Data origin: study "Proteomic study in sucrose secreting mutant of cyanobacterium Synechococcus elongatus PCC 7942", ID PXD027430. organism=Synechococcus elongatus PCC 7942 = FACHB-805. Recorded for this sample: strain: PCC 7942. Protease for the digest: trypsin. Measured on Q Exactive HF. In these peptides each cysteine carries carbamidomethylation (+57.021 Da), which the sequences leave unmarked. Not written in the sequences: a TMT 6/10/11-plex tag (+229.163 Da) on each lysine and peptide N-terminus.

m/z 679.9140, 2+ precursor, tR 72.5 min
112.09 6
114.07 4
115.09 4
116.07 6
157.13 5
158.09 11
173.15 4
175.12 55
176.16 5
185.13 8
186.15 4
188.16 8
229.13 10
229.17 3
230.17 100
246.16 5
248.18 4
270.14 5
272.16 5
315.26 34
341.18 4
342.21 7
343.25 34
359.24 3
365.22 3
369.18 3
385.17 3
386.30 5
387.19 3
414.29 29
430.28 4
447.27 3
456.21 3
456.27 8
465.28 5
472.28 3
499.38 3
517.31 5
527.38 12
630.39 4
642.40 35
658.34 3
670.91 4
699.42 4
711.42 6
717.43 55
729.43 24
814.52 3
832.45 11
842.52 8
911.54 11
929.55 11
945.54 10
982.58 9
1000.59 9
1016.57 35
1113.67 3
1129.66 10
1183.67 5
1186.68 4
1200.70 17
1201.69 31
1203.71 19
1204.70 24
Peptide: IAIDSLSALAR
Confidence: high, 99%
Formula: C57[13C]4H108N15[15N]O18; Calculated monoisotopic mass: 1357.8132 Da; Mass error: +0.2 ppm; Explained intensity: 75%; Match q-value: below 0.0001; Organism: Synechococcus elongatus; Measured neutral mass: 1357.813 Da
Matched peaks:
imm. R-17 112.09
internal-AI-28 157.13
y1-17 158.09
y1 175.12
internal-AI 185.13
y2-17 229.13
cleaved tag 230.17
y2 246.16
internal-LSA 272.16
a1 315.26
y3-17 342.21
b1 343.25
y3 359.24
a2 386.30
internal-AIDS 387.19
b2 414.29
y4 430.28
a3 499.38
y5 517.31
b3 527.38
y6 630.39
b4 642.40
precursor-18(2+) 670.91
y7-18 699.42
b5-18 711.42
y7 717.43
b5 729.43
a6 814.52
y8 832.45
b6 842.52
b7-18 911.54
b7 929.55
y9 945.54
b8-18 982.58
b8 1000.59
y10 1016.57
b9 1113.67